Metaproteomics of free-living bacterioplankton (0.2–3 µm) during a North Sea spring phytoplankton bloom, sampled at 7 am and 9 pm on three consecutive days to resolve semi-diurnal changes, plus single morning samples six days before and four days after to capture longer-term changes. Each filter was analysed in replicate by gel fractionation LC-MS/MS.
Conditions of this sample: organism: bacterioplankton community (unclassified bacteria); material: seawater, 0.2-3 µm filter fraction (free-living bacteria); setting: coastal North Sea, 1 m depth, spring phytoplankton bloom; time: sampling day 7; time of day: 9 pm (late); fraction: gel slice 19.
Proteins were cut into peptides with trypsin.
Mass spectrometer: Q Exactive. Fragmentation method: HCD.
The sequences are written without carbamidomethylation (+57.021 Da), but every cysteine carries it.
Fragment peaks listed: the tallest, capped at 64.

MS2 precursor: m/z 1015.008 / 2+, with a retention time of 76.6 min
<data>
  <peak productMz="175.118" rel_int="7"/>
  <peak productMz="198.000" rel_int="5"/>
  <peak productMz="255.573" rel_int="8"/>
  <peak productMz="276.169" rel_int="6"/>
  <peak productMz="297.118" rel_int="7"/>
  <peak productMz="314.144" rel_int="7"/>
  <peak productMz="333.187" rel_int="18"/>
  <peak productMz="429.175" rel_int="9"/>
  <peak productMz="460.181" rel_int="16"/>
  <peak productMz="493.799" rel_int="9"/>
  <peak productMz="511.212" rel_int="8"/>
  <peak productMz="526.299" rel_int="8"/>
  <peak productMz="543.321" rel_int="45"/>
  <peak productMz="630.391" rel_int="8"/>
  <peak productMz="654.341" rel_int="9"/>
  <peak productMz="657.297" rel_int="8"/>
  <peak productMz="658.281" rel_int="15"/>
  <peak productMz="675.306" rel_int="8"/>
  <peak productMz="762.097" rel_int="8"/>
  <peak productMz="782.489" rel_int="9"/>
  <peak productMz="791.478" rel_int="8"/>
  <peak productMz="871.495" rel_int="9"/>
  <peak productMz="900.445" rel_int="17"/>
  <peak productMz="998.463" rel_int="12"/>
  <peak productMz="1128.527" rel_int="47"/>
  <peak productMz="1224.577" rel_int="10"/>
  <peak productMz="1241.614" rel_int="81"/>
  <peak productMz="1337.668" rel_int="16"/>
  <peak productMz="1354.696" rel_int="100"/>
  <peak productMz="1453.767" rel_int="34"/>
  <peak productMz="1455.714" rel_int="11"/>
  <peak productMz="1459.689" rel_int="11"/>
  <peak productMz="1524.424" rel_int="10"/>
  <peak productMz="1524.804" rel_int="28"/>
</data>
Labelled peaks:
175.118	y1
276.169	y2
333.187	y3
543.321	y5
900.445	y8
1128.527	y10
1241.614	y11
1354.696	y12
1453.767	y13
1524.804	y14
675.306	b7
526.299	y5-17
1224.577	y11-17
1337.668	y12-17
657.297	b7-18
658.281	b7-17
314.144	GNAA internal
Matches:
#1 FDGNAAVIINNNNEPLGTR - 99%
Matched intensity: 74%; Observed mass: 2028.001 Da